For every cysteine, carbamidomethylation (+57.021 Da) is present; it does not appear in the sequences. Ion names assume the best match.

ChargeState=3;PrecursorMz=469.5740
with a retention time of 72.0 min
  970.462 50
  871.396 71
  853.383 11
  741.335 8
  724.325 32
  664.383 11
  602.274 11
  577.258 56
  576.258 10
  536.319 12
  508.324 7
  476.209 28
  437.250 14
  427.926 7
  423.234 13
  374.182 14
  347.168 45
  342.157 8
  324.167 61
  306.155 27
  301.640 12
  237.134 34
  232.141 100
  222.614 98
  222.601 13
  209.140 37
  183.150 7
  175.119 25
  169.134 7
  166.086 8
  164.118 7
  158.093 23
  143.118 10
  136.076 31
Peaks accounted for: 175.119 y1; 232.141 y2; 347.168 y3; 476.209 y4; 577.258 y5; 724.325 y6; 871.396 y7; 970.462 y8; 437.250 b4; 536.319 b5; 158.093 y1-17; 853.383 y7-18; 508.324 a5; 209.140 internal-VH-28; 237.134 internal-VH; 306.155 internal-SVH-18; 324.167 internal-SVH; 423.234 internal-SVHV
Possible peptides: {"ISVHVFFTEDGR": 0.99}
Modifications: none; Elemental formula: C64H95N17O19; Matched intensity: 71%; Backbone bonds with an ion: 8 of 11; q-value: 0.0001; From protein: AP-1 complex subunit beta-1 (KK1_025384, A0A151SCZ4); Measured neutral mass: 1405.700 Da; Order not fixed by the main ion series: I1-H4

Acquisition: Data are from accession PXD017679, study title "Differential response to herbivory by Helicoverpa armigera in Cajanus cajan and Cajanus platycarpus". Material from Cajanus cajan was analysed. Conditions of this sample: material: leaf. The proteins underwent trypsin digestion. Acquisition was done on Q Exactive HF.